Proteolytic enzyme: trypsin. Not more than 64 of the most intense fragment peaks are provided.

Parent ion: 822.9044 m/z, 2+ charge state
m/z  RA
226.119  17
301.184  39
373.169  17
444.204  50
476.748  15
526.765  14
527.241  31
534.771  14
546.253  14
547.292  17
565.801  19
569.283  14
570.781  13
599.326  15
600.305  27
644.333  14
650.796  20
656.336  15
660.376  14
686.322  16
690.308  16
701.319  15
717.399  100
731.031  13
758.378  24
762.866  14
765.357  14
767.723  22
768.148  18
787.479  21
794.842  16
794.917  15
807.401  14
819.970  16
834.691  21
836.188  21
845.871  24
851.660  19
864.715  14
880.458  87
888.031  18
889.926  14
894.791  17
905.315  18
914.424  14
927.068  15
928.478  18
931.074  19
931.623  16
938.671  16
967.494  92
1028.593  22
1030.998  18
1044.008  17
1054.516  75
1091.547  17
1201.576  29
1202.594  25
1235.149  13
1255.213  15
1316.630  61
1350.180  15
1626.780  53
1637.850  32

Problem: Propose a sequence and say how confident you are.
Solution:
  ASGIDFSSYGISWVR: 0.99

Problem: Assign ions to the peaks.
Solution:
373.169  int. SGID
444.204  b5
547.292  y4
660.376  y5
717.399  y6
880.458  y7
967.494  y8
1054.516  y9
1201.576  y10
1316.630  y11

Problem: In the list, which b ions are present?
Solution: b5.

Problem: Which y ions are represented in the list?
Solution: y4, y5, y6, y7, y8, y9, y10 and y11.

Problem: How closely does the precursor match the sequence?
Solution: m/z calculated: 822.9045. Resulting error: -0.1 ppm.

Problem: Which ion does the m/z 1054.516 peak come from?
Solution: m/z 1054.516 is assigned as y9, that is, the last 9 residues (SSYGISWVR), charge 1+.